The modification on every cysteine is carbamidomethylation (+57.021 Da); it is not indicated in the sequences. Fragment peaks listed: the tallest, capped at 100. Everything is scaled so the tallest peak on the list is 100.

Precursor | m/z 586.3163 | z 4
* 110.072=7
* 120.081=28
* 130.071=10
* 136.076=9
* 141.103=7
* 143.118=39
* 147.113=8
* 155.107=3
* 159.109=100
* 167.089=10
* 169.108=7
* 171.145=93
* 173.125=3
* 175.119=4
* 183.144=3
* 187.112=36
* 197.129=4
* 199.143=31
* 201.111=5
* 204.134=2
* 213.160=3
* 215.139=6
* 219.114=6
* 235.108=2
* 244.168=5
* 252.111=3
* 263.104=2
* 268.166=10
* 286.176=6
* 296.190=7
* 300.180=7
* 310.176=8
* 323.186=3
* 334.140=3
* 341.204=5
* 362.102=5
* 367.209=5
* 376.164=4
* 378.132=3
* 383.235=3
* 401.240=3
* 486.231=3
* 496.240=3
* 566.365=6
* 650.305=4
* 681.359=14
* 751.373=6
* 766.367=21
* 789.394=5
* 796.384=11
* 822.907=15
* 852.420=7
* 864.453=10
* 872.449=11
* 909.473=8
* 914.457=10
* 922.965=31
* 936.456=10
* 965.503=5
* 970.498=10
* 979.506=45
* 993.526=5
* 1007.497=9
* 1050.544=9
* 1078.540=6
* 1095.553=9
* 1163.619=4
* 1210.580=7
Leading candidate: VVSVLTVLHQDWLNGK[+114.0317]EYK, 85%
Modified residues: glutarylation on K16
Formula: C108H168N26O32
Calculated monoisotopic mass: 2341.2318 Da
Precursor error: +1.8 ppm
Share of listed intensity explained: 32%
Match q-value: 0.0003
Precursor neutral mass: 2341.236 Da
Order taken from the database: H9-W12, N14-G15, K16-E17
What each peak is:
| m/z | ion |
|---|---|
| 110.072 | immonium H |
| 136.076 | immonium Y |
| 147.113 | y1 |
| 199.143 | b2 |
| 268.166 | b3-H2O |
| 286.176 | b3 |
| 310.176 | y2 |
| 401.240 | int. SVLT |
| 681.359 | y4 |
| 766.367 | y11++ |
| 822.907 | y12++ |
| 852.420 | y6 |
| 872.449 | y13++ |
| 914.457 | y14-NH3++ |
| 922.965 | y14++ |
| 965.503 | y7 |
| 970.498 | y15-H2O++ |
| 979.506 | y15++ |

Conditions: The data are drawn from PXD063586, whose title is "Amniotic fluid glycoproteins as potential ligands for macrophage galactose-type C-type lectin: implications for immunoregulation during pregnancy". This one is from Homo sapiens. Conditions of this sample: material: amniotic fluid. Enzymatic digestion was performed using trypsin. What were the spectra measured on? Orbitrap Exploris 480.